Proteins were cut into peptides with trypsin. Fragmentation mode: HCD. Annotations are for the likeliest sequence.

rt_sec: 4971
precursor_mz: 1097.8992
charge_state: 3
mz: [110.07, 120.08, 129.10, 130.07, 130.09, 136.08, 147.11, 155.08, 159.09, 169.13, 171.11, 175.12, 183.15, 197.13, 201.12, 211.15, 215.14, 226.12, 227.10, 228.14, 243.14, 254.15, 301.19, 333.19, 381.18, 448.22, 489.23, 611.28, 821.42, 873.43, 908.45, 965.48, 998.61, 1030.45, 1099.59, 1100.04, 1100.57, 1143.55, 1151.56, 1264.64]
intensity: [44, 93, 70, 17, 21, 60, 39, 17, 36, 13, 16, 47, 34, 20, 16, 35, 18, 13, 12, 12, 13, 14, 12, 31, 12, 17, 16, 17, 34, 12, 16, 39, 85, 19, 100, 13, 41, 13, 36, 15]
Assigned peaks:
mz,ion
120.08,Imm-F
129.10,y1-H2O
130.09,y1-NH3
136.08,Imm-Y
147.11,y1
159.09,Imm-W
169.13,int VP-CO
183.15,int PL-CO
197.13,int VP
211.15,int PL
254.15,int GVP
333.19,b3
381.18,int PPDA
448.22,y3
489.23,int PLYD
611.28,y4
821.42,y6
908.45,y7
965.48,y8
998.61,b10
1151.56,y9
1264.64,y10
Candidate: KGFPLIVSGVPPDAFSETGQLWGSPLYDWK (prob. 0.90)
Explained intensity: 63%
Precursor neutral mass: 3290.676 Da